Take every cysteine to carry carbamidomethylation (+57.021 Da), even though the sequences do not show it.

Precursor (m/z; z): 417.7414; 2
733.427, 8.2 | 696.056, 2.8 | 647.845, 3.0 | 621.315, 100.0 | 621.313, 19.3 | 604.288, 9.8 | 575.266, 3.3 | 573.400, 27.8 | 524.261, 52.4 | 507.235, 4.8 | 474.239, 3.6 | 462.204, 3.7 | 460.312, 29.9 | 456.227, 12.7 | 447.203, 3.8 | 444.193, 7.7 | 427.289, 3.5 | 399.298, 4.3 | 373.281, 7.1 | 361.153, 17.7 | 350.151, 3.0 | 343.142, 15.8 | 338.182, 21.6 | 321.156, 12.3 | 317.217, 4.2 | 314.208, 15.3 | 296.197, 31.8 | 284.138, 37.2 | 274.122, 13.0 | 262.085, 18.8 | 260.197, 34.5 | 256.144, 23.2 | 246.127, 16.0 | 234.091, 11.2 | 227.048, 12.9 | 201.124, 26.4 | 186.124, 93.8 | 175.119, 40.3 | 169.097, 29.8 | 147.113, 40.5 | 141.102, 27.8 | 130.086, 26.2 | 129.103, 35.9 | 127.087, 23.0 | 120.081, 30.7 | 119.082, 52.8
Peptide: TCLSLIK - secure
Modifications: only the fixed ones
Theoretical neutral mass: 833.4681 Da
Mass error: +0.2 ppm
Backbone bonds with an ion: 6 of 6
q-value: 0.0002
Observed mass: 833.468 Da
Order taken from the database: none
Fragment annotation:
147.113	y1
260.197	y2
373.281	y3
460.312	y4
573.400	y5
733.427	y6
262.085	b2
462.204	b4
129.103	y1-H2O
130.086	y1-NH3
444.193	b4-H2O
234.091	a2
296.197	internal-LSL-H2O
314.208	internal-LSL
343.142	internal-CLS-H2O
361.153	internal-CLS
427.289	internal-LSLI
474.239	internal-CLSL

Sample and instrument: The sample was prepared from Mus musculus. Experimental condition: material: small intestine-derived extracellular vesicles; treatment: high-fat diet; extract: ultracentrifugation and sucrose cushion EV pellet. The enzyme used for digestion was trypsin. Acquisition was done on Q Exactive HF.